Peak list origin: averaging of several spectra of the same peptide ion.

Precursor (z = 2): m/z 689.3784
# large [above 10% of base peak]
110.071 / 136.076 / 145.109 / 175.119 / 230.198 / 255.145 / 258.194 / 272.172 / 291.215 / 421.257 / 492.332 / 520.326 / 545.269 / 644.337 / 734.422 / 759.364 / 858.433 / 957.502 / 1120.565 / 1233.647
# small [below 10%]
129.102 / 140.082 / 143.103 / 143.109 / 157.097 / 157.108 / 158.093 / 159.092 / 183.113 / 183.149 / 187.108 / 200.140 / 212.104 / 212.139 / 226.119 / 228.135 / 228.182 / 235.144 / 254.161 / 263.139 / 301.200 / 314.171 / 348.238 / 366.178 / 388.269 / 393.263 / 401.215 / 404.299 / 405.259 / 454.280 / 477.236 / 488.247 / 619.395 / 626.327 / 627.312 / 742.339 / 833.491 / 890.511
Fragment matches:
129.102	int. VG-CO
136.076	imm(Y)
145.109	whole tag
157.097	int. VG
157.108	y1-H2O
158.093	y1-NH3
175.119	y1
230.198	a1
235.144	int. YV-CO
254.161	y2-H2O
255.145	y2-NH3
258.194	b1
263.139	int. YV
272.172	y2
314.171	int. VVD
393.263	a2
401.215	y3
421.257	b2
477.236	int. YVVD
488.247	y4
492.332	a3
520.326	b3
545.269	y5
619.395	b4
626.327	y6-H2O
627.312	y6-NH3
644.337	y6
734.422	b5
742.339	y7-NH3
759.364	y7
833.491	b6
858.433	y8
890.511	b7
957.502	y9
1120.565	y10
Best hit: [+144.1021]-IYVVDVGSEPR
Reliability: 0.99
Explained intensity: 81%
Residues the ladder does not order: none

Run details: The sample was prepared from Plasmodium falciparum. Ions fragmented via HCD.